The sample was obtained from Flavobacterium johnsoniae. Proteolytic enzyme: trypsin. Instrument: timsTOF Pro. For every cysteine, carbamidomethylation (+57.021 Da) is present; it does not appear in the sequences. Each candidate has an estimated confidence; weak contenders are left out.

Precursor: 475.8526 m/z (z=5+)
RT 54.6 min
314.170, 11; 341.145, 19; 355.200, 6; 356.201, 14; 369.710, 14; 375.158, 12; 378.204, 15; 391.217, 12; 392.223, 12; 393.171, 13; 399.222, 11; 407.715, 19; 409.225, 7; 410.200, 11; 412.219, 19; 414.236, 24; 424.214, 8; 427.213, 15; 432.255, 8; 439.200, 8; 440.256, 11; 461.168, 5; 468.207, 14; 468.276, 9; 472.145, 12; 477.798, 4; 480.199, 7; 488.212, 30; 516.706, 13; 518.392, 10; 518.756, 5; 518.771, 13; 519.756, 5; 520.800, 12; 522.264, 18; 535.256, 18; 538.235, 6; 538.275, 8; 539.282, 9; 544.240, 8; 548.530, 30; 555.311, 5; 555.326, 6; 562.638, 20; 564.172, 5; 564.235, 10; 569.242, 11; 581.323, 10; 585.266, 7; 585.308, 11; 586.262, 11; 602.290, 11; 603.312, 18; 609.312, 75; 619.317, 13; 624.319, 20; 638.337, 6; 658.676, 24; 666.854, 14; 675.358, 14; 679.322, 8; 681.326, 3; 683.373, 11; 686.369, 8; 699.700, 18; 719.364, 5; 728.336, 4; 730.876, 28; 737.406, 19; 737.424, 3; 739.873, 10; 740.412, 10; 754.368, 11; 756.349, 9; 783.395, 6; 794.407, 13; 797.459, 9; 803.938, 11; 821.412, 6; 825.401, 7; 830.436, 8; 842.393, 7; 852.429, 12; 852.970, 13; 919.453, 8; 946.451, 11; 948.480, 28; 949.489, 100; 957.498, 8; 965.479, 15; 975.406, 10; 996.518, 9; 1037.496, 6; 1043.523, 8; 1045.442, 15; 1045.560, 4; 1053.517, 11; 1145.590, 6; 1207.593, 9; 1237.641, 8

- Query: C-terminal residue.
  Residue: arginine (R).

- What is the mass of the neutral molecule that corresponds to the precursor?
  By the relation M = (m/z − 1.00728) × 5, M is 2374.227 Da.

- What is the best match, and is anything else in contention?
  ALPNEFPKEISLSPDKAEHPR (confidence 0.99)

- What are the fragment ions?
  409.225 [y3], 538.275 [y4], 609.312 [y5], 737.406 [y6], 852.429 [y7], 949.489 [y8], 518.756 [y9^2], 675.358 [y12^2], 739.873 [y13^2], 803.938 [y14^2], 391.217 [y3-18], 666.854 [y12-17^2], 730.876 [y13-18^2], 1043.523 [b19-18^2], 341.145 [int PNE], 412.219 [int PDKA], 488.212 [int PNEF], 555.311 [int PKEIS], 585.266 [int PNEFP]